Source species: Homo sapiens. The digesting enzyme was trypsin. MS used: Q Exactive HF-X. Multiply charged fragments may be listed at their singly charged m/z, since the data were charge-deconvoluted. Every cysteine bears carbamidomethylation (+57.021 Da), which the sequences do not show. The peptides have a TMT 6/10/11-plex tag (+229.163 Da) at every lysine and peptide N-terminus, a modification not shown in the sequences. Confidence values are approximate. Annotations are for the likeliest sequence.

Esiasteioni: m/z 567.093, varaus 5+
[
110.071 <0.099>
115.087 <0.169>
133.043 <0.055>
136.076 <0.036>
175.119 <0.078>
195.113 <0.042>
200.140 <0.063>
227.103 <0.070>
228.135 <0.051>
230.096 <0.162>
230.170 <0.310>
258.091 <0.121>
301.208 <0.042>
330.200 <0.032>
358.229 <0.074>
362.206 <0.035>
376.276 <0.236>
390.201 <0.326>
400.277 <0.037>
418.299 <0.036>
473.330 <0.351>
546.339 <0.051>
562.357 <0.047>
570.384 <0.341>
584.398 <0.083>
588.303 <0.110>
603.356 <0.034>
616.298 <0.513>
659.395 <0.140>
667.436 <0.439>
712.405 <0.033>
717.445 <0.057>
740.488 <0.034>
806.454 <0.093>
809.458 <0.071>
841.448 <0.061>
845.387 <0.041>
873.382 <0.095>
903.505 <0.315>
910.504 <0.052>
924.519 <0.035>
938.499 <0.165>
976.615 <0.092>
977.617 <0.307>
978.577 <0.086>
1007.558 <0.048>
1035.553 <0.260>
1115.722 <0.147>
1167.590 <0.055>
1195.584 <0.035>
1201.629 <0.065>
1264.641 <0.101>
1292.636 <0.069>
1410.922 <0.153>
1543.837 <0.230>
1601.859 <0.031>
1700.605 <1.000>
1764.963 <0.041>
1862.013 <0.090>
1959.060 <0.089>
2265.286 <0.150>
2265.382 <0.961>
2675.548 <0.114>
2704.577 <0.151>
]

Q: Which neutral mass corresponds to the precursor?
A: Evaluating 5 × (m/z − 1.00728) gives 2830.429 Da.

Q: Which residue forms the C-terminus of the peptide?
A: Lysine, i.e. K.

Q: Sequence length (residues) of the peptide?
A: Length: 18 residues.

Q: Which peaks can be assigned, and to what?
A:
y1 +K: 376.276
y2 +P: 473.330
y3 +P: 570.384
y4 +P: 667.436
y6 +PC: 924.519
y11: 1764.963
y12 +P: 1862.013
y13 +P: 1959.060
b1 +C: 390.201
b3 +PE: 616.298
b5 +PC: 873.382
y7-18: 1035.553
y9-18: 1292.636
a1: 362.206
a3: 588.303
a5: 845.387
internal-PPKC: 712.405
internal-PPPKC: 809.458
internal-PKCPE: 841.448
internal-PPKCPE: 938.499
Imm-C(cam): 133.043
tag ion: 230.170

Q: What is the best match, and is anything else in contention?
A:
1. CPEPCPPPKCPEPCPPPK [0.99]

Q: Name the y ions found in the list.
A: y1, y2, y3, y4, y6, y11, y12 and y13.

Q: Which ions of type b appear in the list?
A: b1, b3 and b5.